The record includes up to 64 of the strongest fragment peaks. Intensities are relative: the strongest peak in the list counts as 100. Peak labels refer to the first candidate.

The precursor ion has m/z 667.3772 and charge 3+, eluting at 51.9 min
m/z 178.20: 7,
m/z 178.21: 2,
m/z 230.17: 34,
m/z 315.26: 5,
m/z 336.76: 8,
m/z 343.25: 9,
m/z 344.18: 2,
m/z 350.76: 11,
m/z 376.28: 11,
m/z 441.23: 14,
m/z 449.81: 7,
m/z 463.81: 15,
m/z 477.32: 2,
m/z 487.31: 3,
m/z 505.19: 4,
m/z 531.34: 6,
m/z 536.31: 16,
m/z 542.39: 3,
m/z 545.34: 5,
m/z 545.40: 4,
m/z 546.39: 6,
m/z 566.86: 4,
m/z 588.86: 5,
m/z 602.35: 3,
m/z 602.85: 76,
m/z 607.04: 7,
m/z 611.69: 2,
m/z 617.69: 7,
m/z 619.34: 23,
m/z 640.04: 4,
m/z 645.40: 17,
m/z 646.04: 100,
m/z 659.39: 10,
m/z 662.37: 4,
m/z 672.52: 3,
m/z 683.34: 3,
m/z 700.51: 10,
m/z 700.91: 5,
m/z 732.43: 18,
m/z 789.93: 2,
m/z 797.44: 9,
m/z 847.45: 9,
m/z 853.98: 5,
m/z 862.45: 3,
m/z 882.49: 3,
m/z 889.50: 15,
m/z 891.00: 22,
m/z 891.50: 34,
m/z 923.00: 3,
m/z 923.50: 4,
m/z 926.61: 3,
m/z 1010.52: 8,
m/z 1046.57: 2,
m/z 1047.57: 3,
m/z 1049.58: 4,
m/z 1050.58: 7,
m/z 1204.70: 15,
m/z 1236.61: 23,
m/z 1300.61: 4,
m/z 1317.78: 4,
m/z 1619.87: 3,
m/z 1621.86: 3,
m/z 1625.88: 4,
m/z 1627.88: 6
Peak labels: 376.28 y1, 536.31 y2, 683.34 y3, 1300.61 y8, 343.25 b1, 700.51 b2, 350.76 b2++, 926.61 b4, 463.81 b4++, 545.34 b5++, 1204.70 b6, 602.85 b6++, 1317.78 b7, 659.39 b7++, 619.34 y3-CH4SO, 732.43 y4-CH4SO, 847.45 y5-CH4SO, 1010.52 y6-CH4SO, 1236.61 y8-CH4SO, 315.26 a1, 672.52 a2, 646.04 prec-CH4SO+++, 505.19 int PEYD, 230.17 intact tag
Peptide call: (tmt)-LK(tmt)PEYDIM(ox)C(cam)K(tmt)
Assignment confidence: 99%
Modified residues: a TMT 6/10/11-plex tag on the N-terminus, a TMT 6/10/11-plex tag on K2, oxidation on M8, carbamidomethylation on C9 and a TMT 6/10/11-plex tag on K10
Theoretical neutral mass: 1999.1091 Da
Precursor mass error: +0.3 ppm
Explained intensity: 62%
Bonds covered: 8 of 9
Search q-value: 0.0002
Protein match: Obg-like ATPase 1 (Ola1, Q9CZ30)
Residues: 179-188
Organism: Mus musculus
Precursor neutral mass: 1999.110 Da
Stretches of unproven order: P3-E4

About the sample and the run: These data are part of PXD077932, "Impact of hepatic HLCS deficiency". Organism(s): Mus musculus. Conditions of this sample: run type: fraction series; material: liver; genotype: Hlcs floxed; time: 24 h fasted; tmt mix: eGFP-injected control and iCre-injected Hlcs liver knockout; fraction: 11. Digested with trypsin. These are HCD spectra acquired on Orbitrap Fusion Lumos.